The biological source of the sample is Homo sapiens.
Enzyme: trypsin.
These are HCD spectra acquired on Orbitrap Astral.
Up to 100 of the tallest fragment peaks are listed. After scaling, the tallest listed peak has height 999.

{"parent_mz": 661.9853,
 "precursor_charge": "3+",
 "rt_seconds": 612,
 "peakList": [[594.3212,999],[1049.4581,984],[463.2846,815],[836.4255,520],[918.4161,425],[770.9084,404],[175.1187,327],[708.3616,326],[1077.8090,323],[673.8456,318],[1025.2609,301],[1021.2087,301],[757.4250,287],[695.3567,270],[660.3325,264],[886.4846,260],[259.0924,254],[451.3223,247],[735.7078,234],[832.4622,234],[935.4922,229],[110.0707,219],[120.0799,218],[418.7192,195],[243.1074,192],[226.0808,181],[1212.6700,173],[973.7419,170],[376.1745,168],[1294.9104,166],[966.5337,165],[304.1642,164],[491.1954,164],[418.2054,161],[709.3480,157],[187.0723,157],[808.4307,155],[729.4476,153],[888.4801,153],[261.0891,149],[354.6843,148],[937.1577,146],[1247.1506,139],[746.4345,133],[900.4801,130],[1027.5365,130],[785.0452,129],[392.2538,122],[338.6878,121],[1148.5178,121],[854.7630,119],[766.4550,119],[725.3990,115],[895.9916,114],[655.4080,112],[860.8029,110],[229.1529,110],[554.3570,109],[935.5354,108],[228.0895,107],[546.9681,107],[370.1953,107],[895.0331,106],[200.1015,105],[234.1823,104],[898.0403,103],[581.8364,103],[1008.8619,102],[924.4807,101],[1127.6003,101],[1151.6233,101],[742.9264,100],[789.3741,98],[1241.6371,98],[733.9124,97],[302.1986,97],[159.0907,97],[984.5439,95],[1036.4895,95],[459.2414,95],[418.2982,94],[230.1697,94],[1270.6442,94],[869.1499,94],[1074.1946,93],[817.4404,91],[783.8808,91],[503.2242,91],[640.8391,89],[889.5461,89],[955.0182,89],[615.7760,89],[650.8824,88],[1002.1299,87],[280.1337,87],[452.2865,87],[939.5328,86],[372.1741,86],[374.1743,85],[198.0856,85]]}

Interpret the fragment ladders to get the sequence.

From precursor m/z 661.9853 and charge 3+, the neutral mass comes to 1982.934 Da.

The y-ion series, read from the C-terminus, with a start of 19.018 (water plus a proton):
y1 175.1187: +156.1009 = R
y2 304.1642: +129.0455 = E
y3 418.2054: +114.0412 = N
y5 660.3325: +242.1271 = a gap that could be E + L/I
y6 789.3741: +129.0416 = E
y7 918.4161: +129.0420 = E
y8 1049.4581: +131.0420 = M
y9 1148.5178: +99.0597 = V
The last y ion falls 835.42 short of MH+, which corresponds to a gap that this step does not resolve

Stepping through the b ions from the N-terminus, beginning from a proton (1.007):
b2 463.2846: +462.2773 = a gap that could be A + S, or G + T, after taking off the terminal +304.21
b3 594.3212: +131.0366 = M
b4 708.3616: +114.0404 = N
b5 836.4255: +128.0639 = Q
b6 935.4922: +99.0667 = V

From these steps alone: [462.2773 Da]MNQVMEE[242.1271 Da]NER.

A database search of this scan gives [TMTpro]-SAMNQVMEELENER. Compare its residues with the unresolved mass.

462.2773 = [TMTpro]-SA (calculated 462.276)
242.1271 = LE (calculated 242.127)
Calculated mass 1982.936 Da; observed 1982.934 Da.

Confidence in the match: 0.99
What each peak is: 175.1187: y1 +R; 304.1642: y2 +E; 418.2054: y3 +N; 660.3325: y5 +LE; 789.3741: y6 +E; 918.4161: y7 +E; 1049.4581: y8 +M; 1148.5178: y9 +V; 463.2846: b2 +[TMTpro]-SA; 594.3212: b3 +M; 708.3616: b4 +N; 836.4255: b5 +Q; 935.4922: b6 +V; 808.4307: a5; 372.1741: internal EEL